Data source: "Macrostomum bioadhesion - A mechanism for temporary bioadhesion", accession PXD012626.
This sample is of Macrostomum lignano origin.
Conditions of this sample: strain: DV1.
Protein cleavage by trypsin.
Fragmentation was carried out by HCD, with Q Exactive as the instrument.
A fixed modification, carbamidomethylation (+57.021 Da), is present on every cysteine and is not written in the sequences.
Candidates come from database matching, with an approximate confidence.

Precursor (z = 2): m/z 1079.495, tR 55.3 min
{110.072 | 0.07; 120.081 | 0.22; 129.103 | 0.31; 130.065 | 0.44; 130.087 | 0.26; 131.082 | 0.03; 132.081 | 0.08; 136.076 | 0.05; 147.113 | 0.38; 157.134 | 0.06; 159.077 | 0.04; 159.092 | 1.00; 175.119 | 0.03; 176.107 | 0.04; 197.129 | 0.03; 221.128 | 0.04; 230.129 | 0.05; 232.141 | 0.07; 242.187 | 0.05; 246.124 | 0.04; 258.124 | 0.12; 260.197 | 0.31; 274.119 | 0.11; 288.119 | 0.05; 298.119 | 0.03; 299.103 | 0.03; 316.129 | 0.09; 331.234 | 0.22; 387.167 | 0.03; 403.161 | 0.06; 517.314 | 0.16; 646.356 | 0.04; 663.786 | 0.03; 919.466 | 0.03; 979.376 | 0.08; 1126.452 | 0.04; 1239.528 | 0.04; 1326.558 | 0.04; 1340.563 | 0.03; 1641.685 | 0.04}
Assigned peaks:
120.081 → F immonium
129.103 → y1-H2O
130.087 → y1-NH3
147.113 → y1
159.092 → W immonium
221.128 → a2
230.129 → internal WA-CO
242.187 → y2-H2O
246.124 → internal SW-CO
258.124 → internal WA
260.197 → y2
274.119 → internal SW
298.119 → internal WE-H2O
316.129 → internal WE
331.234 → y3
387.167 → internal EWA
403.161 → internal SWE
517.314 → y4
646.356 → y5
663.786 → b11++
919.466 → y7
979.376 → b8
1126.452 → b9
1239.528 → b10
1326.558 → b11
1641.685 → b13
Putative peptide: FTDDDRNDFLSWEWAIK
ID confidence: firm
Modified residues: none | Elemental formula: C99H136N24O31 | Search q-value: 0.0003 | Precursor neutral mass: 2156.975 Da | Order not shown by the fragments: F1-D8